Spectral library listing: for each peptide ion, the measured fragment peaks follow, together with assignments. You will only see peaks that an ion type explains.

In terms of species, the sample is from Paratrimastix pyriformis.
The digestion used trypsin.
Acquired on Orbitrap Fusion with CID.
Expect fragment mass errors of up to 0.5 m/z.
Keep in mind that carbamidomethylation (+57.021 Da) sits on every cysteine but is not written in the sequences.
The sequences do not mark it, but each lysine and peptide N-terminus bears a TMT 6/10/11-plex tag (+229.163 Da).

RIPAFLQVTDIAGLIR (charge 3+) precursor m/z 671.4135
408.0|113 = b5^2
458.3|104 = y4
464.6|217 = b6^2
482.3|25 = b2-17
528.7|999 = b7^2
578.1|408 = b8^2
642.4|285 = y6
643.4|112 = y6 M+1
665.8|206 = parent-18^3
686.1|612 = b10^2
742.7|113 = b11^2
757.5|188 = y7 or y14^2
806.8|162 = b13^2
858.5|374 = y8
859.5|218 = y8 M+1
863.4|150 = b14^2
927.7|92 = b6
957.6|189 = y9
958.6|84 = y9 M+1
1055.7|39 = b7
Certainty: 0.99